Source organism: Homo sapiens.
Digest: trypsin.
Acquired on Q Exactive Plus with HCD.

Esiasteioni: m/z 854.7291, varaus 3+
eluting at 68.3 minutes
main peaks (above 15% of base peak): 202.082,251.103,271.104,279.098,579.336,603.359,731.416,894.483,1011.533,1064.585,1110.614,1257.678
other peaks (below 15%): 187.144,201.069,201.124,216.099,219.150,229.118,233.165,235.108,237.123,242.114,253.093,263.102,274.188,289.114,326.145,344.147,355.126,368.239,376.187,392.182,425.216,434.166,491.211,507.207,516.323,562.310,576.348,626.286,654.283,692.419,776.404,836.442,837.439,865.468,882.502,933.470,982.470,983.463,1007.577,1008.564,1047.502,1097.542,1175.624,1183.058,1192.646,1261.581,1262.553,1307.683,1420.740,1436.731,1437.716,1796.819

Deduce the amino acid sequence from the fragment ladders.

With a charge of 3+, the precursor at m/z 854.7291 amounts to 2561.165 Da as a neutral molecule.

We read the y series from the C-terminus, starting from water plus a proton (19.018):
y2 274.188: +255.170 = a gap that fits R + V (order open)
y 516.323: +242.135 = a gap that fits E + L/I, or K + N (order open)
y 603.359: +87.036 = S
y 731.416: +128.057 = Q
y 894.483: +163.067 = Y
y 1007.577: +113.094 = L/I
y 1064.585: +57.008 = G
y 1192.646: +128.061 = Q
y 1307.683: +115.037 = D
y 1436.731: +129.048 = E
From the last y ion to the whole peptide (MH+): 1125.44 = an unassigned stretch

b ladder, starting at 1.007 for a proton, read from the N-terminus:
b2 279.098: +278.091 = a gap that fits D + Y, or F + M, or M + M(+15.99) (order open)
b3 392.182: +113.084 = L/I
b4 507.207: +115.025 = D
b5 654.283: +147.076 = F

Joining the ladders at b 654.283 and y 1436.731: 472.17 = an unassigned stretch

That gives [278.091 Da]LDF[472.17 Da]EDQGLYQS[242.135 Da][255.170 Da]; these steps do not settle the rest. L stands for leucine or isoleucine, which have the same mass.

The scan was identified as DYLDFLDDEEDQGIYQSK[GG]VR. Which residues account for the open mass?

278.091: DY, 278.090 by calculation
472.17: LDDE, 472.181 by calculation
242.135: K[GG], 242.138 by calculation
255.170: VR, 255.170 by calculation
Calculated mass 2561.156 Da; observed 2561.165 Da.

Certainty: 99%
Fragment annotation: 274.19 (y2+ +VR) | 516.32 (y3+ +K[GG]) | 603.36 (y4+ +S) | 731.42 (y5+ +Q) | 894.48 (y6+ +Y) | 1007.58 (y7+ +I) | 1064.59 (y8+ +G) | 1192.65 (y9+ +Q) | 1307.68 (y10+ +D) | 1436.73 (y11+ +E) | 279.10 (b2+ +DY) | 392.18 (b3+ +L) | 507.21 (b4+ +D) | 654.28 (b5+ +F) | 1175.62 (y9-NH3+) | 251.10 (a2+) | 626.29 (a5+) | 201.12 (internal-LD-CO) | 216.10 (internal-QS) | 229.12 (internal-LD) | 235.11 (internal-DF-CO) | 263.10 (internal-DF) | 344.15 (internal-LDD) | 376.19 (internal-LDF)